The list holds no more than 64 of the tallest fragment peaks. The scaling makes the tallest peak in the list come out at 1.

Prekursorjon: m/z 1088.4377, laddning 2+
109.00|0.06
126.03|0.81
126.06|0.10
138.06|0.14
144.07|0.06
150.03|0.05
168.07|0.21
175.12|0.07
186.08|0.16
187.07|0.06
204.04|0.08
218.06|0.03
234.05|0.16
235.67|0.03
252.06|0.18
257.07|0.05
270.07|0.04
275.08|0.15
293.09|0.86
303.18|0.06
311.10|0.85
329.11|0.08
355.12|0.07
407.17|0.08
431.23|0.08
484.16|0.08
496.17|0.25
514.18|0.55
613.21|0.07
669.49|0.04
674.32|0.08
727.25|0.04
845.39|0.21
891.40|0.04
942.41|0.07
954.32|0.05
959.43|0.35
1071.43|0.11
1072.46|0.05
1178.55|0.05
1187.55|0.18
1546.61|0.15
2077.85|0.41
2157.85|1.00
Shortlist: {"QGGEEEDDEVENGNNEQQR": "90%"}
Mods: none; Molecular formula: C82H126N28O42; Error: +1.1 ppm; Intensity explained: 19%; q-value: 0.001; Observed mass: 2174.861 Da
Annotated peaks: 175.12 is y1 +R, 303.18 is y2 +Q, 431.23 is y3 +Q, 674.32 is y5 +NE, 845.39 is y7 +GN, 959.43 is y8 +N, 1187.55 is y10 +VE, 1546.61 is y13 +DDE, 942.41 is y8-NH3, 1071.43 is y9-NH3, 355.12 is b4-NH3, 484.16 is b5-NH3, 613.21 is b6-NH3, 727.25 is b7-H2O

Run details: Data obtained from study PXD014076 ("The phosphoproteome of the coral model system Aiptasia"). Source organism: Exaiptasia diaphana. Sample conditions: material: whole anemones; extract: TiO2 phosphopeptide enrichment after high pH fractionation. The digestion used trypsin. Peaks come from MaxQuant's processed lists, in which most multiply charged fragments are given as 1+.